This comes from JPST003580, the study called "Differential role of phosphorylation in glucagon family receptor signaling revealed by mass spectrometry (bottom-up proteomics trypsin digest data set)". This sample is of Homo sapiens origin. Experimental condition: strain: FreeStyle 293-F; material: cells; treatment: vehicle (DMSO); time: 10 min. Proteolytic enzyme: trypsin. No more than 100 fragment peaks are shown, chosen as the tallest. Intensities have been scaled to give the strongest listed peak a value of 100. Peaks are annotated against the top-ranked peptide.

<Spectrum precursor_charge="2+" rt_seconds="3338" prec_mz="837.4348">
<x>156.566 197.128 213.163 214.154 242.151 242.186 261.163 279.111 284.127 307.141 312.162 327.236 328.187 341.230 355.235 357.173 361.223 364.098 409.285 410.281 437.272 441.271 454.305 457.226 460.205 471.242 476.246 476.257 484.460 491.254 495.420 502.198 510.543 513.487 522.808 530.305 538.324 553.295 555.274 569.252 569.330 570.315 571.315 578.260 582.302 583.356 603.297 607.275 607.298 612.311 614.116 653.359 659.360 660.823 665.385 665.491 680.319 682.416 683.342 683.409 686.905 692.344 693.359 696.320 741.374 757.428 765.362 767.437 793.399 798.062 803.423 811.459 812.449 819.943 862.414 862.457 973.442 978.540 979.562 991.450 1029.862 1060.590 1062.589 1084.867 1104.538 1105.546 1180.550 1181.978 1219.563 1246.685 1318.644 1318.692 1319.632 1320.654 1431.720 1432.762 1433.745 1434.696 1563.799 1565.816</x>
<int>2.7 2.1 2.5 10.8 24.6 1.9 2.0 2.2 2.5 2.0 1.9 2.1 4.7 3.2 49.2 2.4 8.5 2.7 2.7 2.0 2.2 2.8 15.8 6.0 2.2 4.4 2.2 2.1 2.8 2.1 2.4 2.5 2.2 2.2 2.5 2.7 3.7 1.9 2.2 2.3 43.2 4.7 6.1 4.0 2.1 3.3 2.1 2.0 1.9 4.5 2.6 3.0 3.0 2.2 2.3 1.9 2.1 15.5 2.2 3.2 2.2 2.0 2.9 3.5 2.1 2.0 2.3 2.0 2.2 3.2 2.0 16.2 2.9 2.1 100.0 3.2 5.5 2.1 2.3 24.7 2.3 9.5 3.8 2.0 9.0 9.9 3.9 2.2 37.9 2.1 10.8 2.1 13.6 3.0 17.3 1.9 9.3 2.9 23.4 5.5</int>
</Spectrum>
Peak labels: none
Candidate sequences: not identified